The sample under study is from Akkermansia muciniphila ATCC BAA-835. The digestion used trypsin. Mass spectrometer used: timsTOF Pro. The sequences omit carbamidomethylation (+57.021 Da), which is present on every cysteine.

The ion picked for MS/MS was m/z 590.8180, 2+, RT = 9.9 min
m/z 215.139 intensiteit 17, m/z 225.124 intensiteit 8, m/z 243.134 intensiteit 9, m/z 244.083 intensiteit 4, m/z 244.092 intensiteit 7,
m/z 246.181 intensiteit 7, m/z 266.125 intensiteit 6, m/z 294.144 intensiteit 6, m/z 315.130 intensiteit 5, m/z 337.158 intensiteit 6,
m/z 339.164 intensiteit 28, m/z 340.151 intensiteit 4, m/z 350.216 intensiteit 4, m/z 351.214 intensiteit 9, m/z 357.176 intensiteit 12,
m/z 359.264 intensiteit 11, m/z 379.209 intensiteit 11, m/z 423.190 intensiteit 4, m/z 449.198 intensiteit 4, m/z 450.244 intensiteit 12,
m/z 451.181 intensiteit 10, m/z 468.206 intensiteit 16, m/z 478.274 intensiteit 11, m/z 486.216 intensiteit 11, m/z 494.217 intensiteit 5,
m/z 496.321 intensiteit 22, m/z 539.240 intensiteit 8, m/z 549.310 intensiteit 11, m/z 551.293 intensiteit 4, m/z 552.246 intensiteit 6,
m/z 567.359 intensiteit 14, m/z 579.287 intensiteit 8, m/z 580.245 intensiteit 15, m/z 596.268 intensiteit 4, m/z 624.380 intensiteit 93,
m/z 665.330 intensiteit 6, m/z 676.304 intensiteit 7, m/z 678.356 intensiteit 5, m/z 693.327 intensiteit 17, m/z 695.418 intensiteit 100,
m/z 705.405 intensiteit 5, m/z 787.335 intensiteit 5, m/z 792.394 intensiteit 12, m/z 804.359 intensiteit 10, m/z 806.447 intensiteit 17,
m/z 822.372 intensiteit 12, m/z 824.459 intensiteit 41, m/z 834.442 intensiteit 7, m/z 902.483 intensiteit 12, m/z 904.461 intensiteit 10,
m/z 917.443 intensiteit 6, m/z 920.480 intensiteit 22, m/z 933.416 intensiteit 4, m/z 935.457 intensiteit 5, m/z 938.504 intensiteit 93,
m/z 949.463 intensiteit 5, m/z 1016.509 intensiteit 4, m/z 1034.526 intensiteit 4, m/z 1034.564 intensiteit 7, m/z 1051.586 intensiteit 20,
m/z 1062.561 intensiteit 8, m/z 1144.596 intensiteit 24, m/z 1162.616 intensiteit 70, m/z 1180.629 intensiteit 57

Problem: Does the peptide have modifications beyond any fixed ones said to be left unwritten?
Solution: No, none to report.

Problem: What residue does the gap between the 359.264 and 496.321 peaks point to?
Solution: The gap equals 137.057 and corresponds to histidine (H), which has a residue mass of 137.059.

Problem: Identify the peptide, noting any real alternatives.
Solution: ELNEAGAHIVK (confidence 99%)

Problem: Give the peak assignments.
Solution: 246.181 is y2 | 359.264 is y3 | 496.321 is y4 | 567.359 is y5 | 624.380 is y6 | 695.418 is y7 | 824.459 is y8 | 938.504 is y9 | 1051.586 is y10 | 243.134 is b2 | 357.176 is b3 | 486.216 is b4 | 822.372 is b8 | 935.457 is b9 | 1034.526 is b10 | 806.447 is y8-H2O | 1034.564 is y10-NH3 | 225.124 is b2-H2O | 339.164 is b3-H2O | 340.151 is b3-NH3 | 468.206 is b4-H2O | 539.240 is b5-H2O | 596.268 is b6-H2O | 804.359 is b8-H2O | 917.443 is b9-H2O | 1016.509 is b10-H2O | 215.139 is a2 | 1180.629 is precursor | 244.092 is NE internal | 266.125 is GAH internal | 315.130 is NEA internal | 337.158 is AGAH internal | 350.216 is HIV internal | 379.209 is GAHI internal

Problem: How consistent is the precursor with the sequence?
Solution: -2.8 ppm, based on a calculated m/z of 590.8197.

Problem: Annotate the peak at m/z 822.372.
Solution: The signal at m/z 822.372 is annotated b8: the first 8 residues (ELNEAGAH), charge 1+.